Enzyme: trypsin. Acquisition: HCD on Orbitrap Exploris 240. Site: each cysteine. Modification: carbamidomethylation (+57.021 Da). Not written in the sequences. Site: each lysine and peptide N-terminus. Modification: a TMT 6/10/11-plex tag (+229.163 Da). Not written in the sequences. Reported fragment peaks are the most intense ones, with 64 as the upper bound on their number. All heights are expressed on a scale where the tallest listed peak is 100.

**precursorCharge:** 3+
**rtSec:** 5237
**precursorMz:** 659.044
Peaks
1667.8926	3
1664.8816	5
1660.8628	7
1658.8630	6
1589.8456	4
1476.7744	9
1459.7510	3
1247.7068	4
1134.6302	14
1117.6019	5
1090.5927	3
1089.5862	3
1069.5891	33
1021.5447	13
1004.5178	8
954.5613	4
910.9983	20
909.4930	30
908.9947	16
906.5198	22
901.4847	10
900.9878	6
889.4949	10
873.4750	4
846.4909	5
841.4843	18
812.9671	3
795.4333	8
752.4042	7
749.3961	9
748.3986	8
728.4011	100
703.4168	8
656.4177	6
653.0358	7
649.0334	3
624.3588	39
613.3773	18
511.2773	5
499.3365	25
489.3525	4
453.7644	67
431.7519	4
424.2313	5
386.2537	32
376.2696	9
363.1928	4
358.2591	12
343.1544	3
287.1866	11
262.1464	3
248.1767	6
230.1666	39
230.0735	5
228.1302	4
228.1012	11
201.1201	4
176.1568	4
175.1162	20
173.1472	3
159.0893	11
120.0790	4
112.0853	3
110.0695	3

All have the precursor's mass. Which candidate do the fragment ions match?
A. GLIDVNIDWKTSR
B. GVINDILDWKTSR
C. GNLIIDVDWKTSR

Best fit: B
b and y ions matched: 11 for A, 19 for B and 9 for C.

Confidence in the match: 99%
Fragment matches: 112.0853 (R-NH3 immonium), 159.0893 (W immonium), 175.1162 (y1), 228.1302 (IN internal), 230.0735 (ND internal), 230.1666 (whole tag), 262.1464 (y2), 287.1866 (b1), 343.1544 (IND internal), 358.2591 (a2), 363.1928 (y3), 386.2537 (b2), 453.7644 (y5++), 499.3365 (b3), 511.2773 (y6++), 613.3773 (b4), 624.3588 (y8++), 653.0358 (precursor-H2O+++), 703.4168 (y4-NH3), 728.4011 (b5), 795.4333 (y11++), 841.4843 (b6), 889.4949 (y5-NH3), 906.5198 (y5), 954.5613 (b7), 1004.5178 (y6-NH3), 1021.5447 (y6), 1069.5891 (b8), 1117.6019 (y7-NH3), 1134.6302 (y7), 1247.7068 (y8), 1459.7510 (y10-NH3), 1476.7744 (y10), 1589.8456 (y11)